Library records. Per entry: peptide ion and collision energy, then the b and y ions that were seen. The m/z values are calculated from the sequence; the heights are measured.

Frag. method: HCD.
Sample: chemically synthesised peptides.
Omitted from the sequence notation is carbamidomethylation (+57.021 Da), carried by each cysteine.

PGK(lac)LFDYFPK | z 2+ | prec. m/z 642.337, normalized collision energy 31
(147.11 0.518) = y1|(155.08 0.214) = b2|(244.17 1.000) = y2|(335.17 0.112) = y5^2|(355.20 0.275) = b3|(391.23 0.119) = y3|(468.28 0.131) = b4|(554.30 0.138) = y4
(569.28 0.014) = b9^2|(615.35 0.053) = b5|(730.38 0.314) = b6|(816.39 0.188) = y6|(893.44 0.044) = b7|(929.48 0.178) = y7|(1040.51 0.032) = b8|(1129.59 0.068) = y8
(1137.56 0.021) = b9|(1186.61 0.142) = y9

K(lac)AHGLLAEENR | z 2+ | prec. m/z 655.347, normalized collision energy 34
(175.12 0.606) = y1|(289.16 0.210) = y2|(409.22 0.263) = b3|(418.20 0.124) = y3|(519.77 1.000) = y9^2|(579.32 0.116) = b5|(618.28 0.295) = y5|(731.37 0.357) = y6
(844.45 0.205) = y7|(901.47 0.833) = y8|(1038.53 0.307) = y9|(1109.57 0.083) = y10

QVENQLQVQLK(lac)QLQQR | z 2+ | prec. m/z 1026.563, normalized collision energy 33
(175.12 0.461) = y1|(228.13 0.192) = b2|(303.18 0.196) = y2|(357.18 0.086) = b3|(431.24 0.328) = y3|(471.22 0.140) = b4|(544.32 0.239) = y4|(672.38 0.312) = y5
(840.42 0.083) = b7|(872.49 0.419) = y6|(985.58 0.503) = y7|(1113.64 1.000) = y8|(1212.71 0.645) = y9|(1340.76 0.633) = y10|(1453.85 0.415) = y11|(1581.91 0.115) = y12
(1695.95 0.123) = y13

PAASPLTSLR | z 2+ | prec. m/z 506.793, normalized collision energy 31
(169.10 1.000) = b2|(175.12 0.822) = y1|(240.13 0.396) = b3|(288.20 0.065) = y2|(327.17 0.344) = b4|(343.71 0.083) = y6^2|(387.23 0.051) = y7^2|(458.27 0.040) = y9^2
(476.28 0.126) = y4|(589.37 0.068) = y5|(638.35 0.029) = b7|(686.42 0.869) = y6|(725.38 0.029) = b8|(773.45 0.533) = y7|(844.49 0.850) = y8|(915.53 0.480) = y9

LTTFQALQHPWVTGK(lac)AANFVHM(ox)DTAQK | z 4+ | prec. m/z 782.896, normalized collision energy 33
(147.11 0.937) = y1|(215.14 1.000) = b2|(275.17 0.246) = y2|(423.69 0.315) = y7^2|(447.26 0.654) = y4|(546.76 0.261) = y9^2|(562.28 0.213) = y5|(709.32 0.586) = y6
(846.38 0.829) = y7|(846.76 0.370) = y22^3|(853.91 0.295) = y15^2|(903.45 0.341) = y16^2|(945.45 0.285) = y8|(972.15 0.467) = y25^3|(1045.01 0.717) = y18^2|(1113.54 0.299) = y19^2
(1206.56 0.424) = y10

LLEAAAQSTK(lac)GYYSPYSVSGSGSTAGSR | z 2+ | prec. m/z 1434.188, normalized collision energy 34
(175.12 0.236) = y1|(227.18 0.261) = b2|(319.17 0.203) = y3|(356.22 0.181) = b3|(390.21 0.179) = y4|(569.33 0.194) = b6|(578.29 0.281) = y6|(635.31 0.291) = y7
(779.36 0.338) = y9|(866.40 0.978) = y10|(1052.50 0.430) = y12|(1312.61 1.000) = y14|(1399.64 0.683) = y15|(1562.71 0.264) = y16|(1782.79 0.258) = y18

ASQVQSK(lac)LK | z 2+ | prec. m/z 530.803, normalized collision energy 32
(147.11 0.427) = y1|(159.08 0.318) = b2|(260.20 0.198) = y2|(287.14 0.667) = b3|(338.21 0.075) = y5^2|(386.20 0.109) = b4|(387.74 0.019) = y6^2|(451.77 0.060) = y7^2
(460.31 0.213) = y3|(495.28 0.232) = y8^2|(514.26 0.396) = b5|(547.34 0.733) = y4|(601.29 0.013) = b6|(675.40 0.830) = y5|(774.47 1.000) = y6|(801.41 0.004) = b7
(902.53 0.283) = y7|(914.49 0.006) = b8|(989.56 0.066) = y8

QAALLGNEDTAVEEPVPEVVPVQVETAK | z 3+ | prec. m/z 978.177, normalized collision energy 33
(147.11 0.184) = y1|(218.15 0.098) = y2|(271.14 0.070) = b3|(384.22 0.100) = b4|(675.37 0.115) = y6|(871.49 1.000) = y8|(970.56 0.230) = y9|(1069.63 0.189) = y10
(1084.53 0.197) = b11|(1295.72 0.680) = y12

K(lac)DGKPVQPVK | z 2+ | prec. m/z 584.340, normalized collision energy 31
(147.11 0.816) = y1|(246.18 0.127) = y2|(316.15 0.507) = b2|(334.21 0.006) = y6^2|(343.23 1.000) = y3|(373.17 0.272) = b3|(398.26 0.024) = y7^2|(413.23 0.243) = b7^2
(426.77 0.041) = y8^2|(461.75 0.348) = b8^2|(471.29 0.076) = y4|(484.28 0.177) = y9^2|(501.27 0.180) = b4|(511.29 0.095) = b9^2|(570.36 0.007) = y5|(598.32 0.032) = b5
(667.41 0.909) = y6|(697.39 0.127) = b6|(795.51 0.033) = y7|(825.45 0.487) = b7|(852.53 0.344) = y8|(922.50 0.005) = b8|(967.56 0.179) = y9|(1021.57 0.088) = b9

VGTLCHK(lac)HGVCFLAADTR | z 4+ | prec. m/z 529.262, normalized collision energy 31
(175.12 0.399) = y1|(196.10 0.016) = y3^2|(231.62 0.010) = y4^2|(258.14 0.081) = b3|(267.14 0.068) = y5^2|(276.17 1.000) = y2|(290.15 0.029) = b7^3|(391.19 0.204) = y3
(397.21 0.020) = y7^2|(441.21 0.022) = b11^3|(462.23 0.340) = y4|(531.26 0.008) = b5|(531.76 0.025) = b9^2|(533.27 0.880) = y5|(646.35 0.097) = y6|(668.32 0.009) = b6
(734.84 0.031) = b12^2|(793.42 0.007) = y7|(979.47 0.004) = y16^2|(1052.52 0.013) = y9|(1062.51 0.033) = b9